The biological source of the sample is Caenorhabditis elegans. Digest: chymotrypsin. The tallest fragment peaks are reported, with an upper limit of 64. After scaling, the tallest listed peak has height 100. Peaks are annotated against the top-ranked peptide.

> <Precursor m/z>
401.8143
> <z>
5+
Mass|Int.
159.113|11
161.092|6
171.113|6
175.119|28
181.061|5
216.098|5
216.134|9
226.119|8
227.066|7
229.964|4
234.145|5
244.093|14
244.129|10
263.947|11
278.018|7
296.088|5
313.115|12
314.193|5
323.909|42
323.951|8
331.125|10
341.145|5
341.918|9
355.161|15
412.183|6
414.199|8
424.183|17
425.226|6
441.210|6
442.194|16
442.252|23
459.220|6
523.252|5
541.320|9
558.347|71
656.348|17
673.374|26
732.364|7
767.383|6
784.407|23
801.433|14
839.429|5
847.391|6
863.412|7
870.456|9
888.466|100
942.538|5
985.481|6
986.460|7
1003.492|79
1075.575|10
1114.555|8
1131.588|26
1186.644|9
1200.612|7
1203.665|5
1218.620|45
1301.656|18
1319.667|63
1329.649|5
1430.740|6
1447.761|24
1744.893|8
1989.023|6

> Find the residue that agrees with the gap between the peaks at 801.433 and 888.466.
Taking the difference yields 87.033, in agreement with serine (S), residue mass 87.032.

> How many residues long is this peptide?
The peptide has 17 residues.

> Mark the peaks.
175.119 = y(1) | 558.347 = y(4) | 673.374 = y(5) | 801.433 = y(6) | 888.466 = y(7) | 1003.492 = y(8) | 1131.588 = y(9) | 1218.620 = y(10) | 1319.667 = y(11) | 1447.761 = y(12) | 244.129 = b(2) | 459.220 = b(4) | 314.193 = y(2)-NH3 | 442.252 = y(3)-NH3 | 541.320 = y(4)-NH3 | 656.348 = y(5)-NH3 | 784.407 = y(6)-NH3 | 870.456 = y(7)-H2O | 985.481 = y(8)-H2O | 986.460 = y(8)-NH3 | 1114.555 = y(9)-NH3 | 1200.612 = y(10)-H2O | 1301.656 = y(11)-H2O | 1430.740 = y(12)-NH3 | 1744.893 = y(15)-NH3 | 226.119 = b(2)-H2O | 355.161 = b(3)-NH3 | 441.210 = b(4)-H2O | 442.194 = b(4)-NH3 | 216.134 = a(2) | 216.098 = int QS | 244.093 = int DQ | 313.115 = int DQS-H2O | 331.125 = int DQS

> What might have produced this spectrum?
KDQSVKTSKDSQDVQRR
Confidence in the match: almost certain, 99%

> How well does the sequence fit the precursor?
A theoretical m/z of 401.8142 puts the error at +0.1 ppm.

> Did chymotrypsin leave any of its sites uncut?
No.

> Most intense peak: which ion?
That's y(7) at m/z 888.466, in other words the last 7 residues (SQDVQRR), charge 1+.